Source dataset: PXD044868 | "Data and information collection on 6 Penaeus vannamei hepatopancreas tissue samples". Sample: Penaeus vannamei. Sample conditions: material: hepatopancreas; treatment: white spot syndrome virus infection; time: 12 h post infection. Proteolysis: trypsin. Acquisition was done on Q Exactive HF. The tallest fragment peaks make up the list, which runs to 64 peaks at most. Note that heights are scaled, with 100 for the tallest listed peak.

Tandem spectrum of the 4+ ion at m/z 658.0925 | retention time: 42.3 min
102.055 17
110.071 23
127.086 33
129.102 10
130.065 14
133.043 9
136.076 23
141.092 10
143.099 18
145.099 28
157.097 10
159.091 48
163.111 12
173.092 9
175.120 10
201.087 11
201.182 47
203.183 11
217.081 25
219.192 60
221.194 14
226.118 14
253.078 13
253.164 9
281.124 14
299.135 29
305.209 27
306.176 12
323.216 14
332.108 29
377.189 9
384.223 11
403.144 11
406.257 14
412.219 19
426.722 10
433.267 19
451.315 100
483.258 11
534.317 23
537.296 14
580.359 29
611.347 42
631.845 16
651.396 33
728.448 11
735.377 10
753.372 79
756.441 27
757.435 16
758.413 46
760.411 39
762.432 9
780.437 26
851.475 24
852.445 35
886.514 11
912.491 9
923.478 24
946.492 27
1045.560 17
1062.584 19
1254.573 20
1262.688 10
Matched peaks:
451.315: y1
580.359: y2
651.396: y3
780.437: y4
851.475: y5
1262.688: y9
631.845: y9++
406.257: b1
537.296: b2
753.372: b4
852.445: b5
923.478: b6
1254.573: b9
762.432: y4-H2O
281.124: int. PSN-H2O
299.135: int. PSN
332.108: int. SED
403.144: int. ASED
412.219: int. IPSN
102.055: imm E
305.209: whole tag
Putative peptide: [iTRAQ8plex]-TMTDVASEDIPSNLAEAEK[iTRAQ8plex]
How sure: 99%
Modified residues: an iTRAQ 8-plex tag on the N-terminus and an iTRAQ 8-plex tag on K19; Chemical formula: C97[13C]14H185N27[15N]2O41S; Precursor mass error: -0.2 ppm; Matched intensity: 41%; Cleavages seen: 12 of 18; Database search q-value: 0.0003; Source protein: Spectrin beta chain (C7M84_024728, A0A423U089); Residues: 1076-1094; Protein's organism: Penaeus vannamei; Measured neutral mass: 2628.341 Da